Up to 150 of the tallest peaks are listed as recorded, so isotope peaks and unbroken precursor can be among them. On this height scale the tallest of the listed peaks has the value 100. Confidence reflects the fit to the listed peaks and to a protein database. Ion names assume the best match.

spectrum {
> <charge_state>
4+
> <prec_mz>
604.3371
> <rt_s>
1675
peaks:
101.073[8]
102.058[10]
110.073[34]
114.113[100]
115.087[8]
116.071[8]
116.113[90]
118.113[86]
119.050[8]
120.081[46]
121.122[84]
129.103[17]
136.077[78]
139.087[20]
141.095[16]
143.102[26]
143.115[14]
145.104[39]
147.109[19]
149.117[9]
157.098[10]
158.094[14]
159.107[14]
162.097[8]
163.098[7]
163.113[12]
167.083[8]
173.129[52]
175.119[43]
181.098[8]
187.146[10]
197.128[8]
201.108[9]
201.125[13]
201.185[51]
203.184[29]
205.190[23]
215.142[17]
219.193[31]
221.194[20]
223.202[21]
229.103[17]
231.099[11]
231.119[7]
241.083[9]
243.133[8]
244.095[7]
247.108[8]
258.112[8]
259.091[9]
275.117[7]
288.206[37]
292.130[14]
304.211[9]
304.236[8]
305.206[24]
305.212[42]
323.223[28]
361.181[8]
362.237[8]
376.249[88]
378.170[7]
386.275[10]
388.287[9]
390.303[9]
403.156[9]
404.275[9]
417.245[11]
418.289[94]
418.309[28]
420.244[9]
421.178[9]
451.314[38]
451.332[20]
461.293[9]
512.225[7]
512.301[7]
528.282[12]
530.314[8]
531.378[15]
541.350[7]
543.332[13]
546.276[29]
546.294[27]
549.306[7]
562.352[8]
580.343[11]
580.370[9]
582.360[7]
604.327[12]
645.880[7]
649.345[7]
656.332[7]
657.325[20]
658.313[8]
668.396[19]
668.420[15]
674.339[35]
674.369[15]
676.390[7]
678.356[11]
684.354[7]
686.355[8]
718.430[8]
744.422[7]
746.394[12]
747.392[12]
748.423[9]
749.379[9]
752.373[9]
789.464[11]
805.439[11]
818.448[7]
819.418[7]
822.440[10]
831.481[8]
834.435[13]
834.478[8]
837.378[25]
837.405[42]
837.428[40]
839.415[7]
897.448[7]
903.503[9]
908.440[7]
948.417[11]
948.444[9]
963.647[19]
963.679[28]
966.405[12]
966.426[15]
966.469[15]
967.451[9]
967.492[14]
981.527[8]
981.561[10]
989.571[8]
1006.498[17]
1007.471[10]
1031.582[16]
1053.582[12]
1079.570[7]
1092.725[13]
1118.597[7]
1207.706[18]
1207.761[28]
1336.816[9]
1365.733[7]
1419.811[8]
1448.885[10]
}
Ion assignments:
y1: 175.119
y2: 288.206
y3: 417.245
y4: 546.294
y5: 674.339
y6: 837.405
y7: 966.469
b1: 418.289
b2: 531.378
b3: 963.679
b4: 1092.725
b5: 1207.761
b6++: 668.420
b7: 1448.885
b8++: 789.464
y1-NH3: 158.094
y4-H2O: 528.282
y5-H2O: 656.332
y5-NH3: 657.325
y7-H2O: 948.444
a1: 390.303
internal K[iTRAQ8plex]EDQ: 805.439
imm Y: 136.077
cleaved tag: 305.212
tag reporter: 114.113
tag reporter: 116.113
tag reporter: 118.113
tag reporter: 121.122
Assignment: [iTRAQ8plex]-LIK[iTRAQ8plex]EDQLEYQEELR (confidence 0.99)
Mods: an iTRAQ 8-plex tag on the N-terminus and an iTRAQ 8-plex tag on K3
Elemental formula: C93[13C]14H176N26[15N]2O34
Monoisotopic mass: 2413.3314 Da
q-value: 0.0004
Order not fixed by the main ion series: none

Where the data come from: The sample under study is from Felis catus. Sample conditions: time: 7 days post-infection. Digestion was done with trypsin. The data come from TripleTOF 5600.